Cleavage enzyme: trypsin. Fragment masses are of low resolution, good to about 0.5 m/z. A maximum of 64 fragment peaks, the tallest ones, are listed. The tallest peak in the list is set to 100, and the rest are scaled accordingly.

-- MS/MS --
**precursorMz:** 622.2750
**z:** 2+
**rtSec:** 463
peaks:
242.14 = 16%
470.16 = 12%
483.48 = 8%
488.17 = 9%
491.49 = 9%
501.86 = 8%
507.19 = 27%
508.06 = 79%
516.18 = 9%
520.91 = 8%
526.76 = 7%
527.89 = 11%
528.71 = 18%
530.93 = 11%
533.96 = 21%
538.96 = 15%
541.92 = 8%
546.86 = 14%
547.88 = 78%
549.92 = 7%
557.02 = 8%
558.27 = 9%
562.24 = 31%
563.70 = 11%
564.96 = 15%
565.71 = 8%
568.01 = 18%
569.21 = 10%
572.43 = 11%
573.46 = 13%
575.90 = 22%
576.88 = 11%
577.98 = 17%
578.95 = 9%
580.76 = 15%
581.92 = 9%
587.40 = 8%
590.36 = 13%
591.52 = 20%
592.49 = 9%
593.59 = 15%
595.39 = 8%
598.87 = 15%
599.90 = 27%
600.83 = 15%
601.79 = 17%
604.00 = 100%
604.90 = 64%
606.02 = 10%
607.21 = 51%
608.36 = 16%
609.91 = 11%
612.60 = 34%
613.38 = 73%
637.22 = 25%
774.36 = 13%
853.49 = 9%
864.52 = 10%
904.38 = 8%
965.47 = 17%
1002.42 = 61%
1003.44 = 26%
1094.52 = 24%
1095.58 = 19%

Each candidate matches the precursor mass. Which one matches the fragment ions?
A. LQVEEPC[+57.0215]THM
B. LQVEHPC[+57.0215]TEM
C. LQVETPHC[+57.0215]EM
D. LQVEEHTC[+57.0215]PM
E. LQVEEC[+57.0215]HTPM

B, which is LQVEHPC[+57.0215]TEM.

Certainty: 99%
Fragment assignments: 547.88 = b9++ | 613.38 = parent-H2O++ | 1002.42 = y8 | 607.21 = b5 | 1003.44 = y8 13C | 637.22 = y5 | 1094.52 = b9 | 1095.58 = b9 13C | 965.47 = b8 | 608.36 = b5 13C | 242.14 = b2 | 590.36 = b5-NH3 | 774.36 = y6 | 470.16 = b4 | 864.52 = b7 | 501.86 = y8++ | 565.71 = y9++ | 483.48 = b8++